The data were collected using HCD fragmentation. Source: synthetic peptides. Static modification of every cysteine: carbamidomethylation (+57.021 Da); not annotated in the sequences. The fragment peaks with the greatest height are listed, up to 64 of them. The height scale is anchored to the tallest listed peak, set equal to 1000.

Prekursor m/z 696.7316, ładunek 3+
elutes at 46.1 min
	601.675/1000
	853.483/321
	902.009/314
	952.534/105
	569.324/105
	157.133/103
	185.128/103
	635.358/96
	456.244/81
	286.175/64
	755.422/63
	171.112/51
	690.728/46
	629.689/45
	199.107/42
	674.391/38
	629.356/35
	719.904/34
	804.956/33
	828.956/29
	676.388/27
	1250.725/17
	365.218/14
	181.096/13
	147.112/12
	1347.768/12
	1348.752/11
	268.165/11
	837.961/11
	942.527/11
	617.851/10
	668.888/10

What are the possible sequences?
1. AITPPVASPVGRPLYLPPDK 0.99

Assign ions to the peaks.
147.112 y1+
157.133 a2+
171.112 internal VA
181.096 internal TP-H2O
185.128 b2+
199.107 internal TP
268.165 b3-H2O+
286.175 b3+
365.218 b4-H2O+
456.244 y4+
569.324 y5+
601.675 y17+++
635.358 y18+++
676.388 y12++
690.728 precursor-H2O+++
719.904 y13++
755.422 y14++
804.956 y15++
853.483 y16++
902.009 y17++
942.527 y8+
952.534 y18++